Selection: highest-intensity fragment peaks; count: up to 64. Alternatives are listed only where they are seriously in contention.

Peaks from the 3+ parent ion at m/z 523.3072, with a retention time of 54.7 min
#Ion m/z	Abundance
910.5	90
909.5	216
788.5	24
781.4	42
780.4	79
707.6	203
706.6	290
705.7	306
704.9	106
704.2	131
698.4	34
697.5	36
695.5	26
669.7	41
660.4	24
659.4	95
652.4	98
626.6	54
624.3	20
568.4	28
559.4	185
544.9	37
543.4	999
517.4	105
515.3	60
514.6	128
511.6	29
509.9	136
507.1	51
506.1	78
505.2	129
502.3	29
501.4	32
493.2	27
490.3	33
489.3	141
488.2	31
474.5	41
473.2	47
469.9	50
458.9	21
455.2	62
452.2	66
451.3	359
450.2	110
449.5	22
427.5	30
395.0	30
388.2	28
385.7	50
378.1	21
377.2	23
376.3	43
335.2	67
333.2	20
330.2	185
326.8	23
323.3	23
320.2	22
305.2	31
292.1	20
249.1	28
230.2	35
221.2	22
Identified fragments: 451.3 (y1); 659.4 (y3); 330.2 (y3^2); 788.5 (y4); 376.3 (b1); 489.3 (b2); 652.4 (b3); 780.4 (b4); 909.5 (b5); 455.2 (b5^2); 559.4 (b7^2); 505.2 (y2-NH3); 624.3 (a3); 450.2 (y5-NH3^2 or y5-H2O^2); 517.4 (precursor-H2O^3); 452.2 (y1 iso1); 490.3 (b2 iso1); 660.4 (y3 iso1); 781.4 (b4 iso1); 910.5 (b5 iso1)
Peptide call: (tmtpro)-ALYQEHAK(tmtpro) (prob. 99%)
Chemical formula: C59[13C]14H116N14[15N]4O19
Error: -1.1 ppm
Intensity explained: 37%
Protein match: PAX3- and PAX7-binding protein 1 (PAXBP1, Q9Y5B6)
Precursor neutral mass: 1566.900 Da

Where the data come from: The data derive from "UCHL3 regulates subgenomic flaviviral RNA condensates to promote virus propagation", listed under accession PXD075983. Biological source: Homo sapiens. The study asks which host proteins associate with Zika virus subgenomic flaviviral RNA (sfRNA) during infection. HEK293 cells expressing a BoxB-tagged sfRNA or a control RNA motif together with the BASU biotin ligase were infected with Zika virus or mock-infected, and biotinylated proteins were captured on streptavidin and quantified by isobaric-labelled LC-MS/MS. Recorded for this sample: strain: HEK293; material: streptavidin pulldown of cell lysate; extract: biotinylated proteins (BASU proximity labelling, streptavidin enrichment); mixed conditions: ZIKV sfRNA-BoxB or control RNA motif, Zika virus or mock infection. The peptides result from digestion with trypsin. For these measurements the instrument was Q Exactive HF and fragmentation was done by CID. Expect fragment mass errors of up to 0.5 m/z.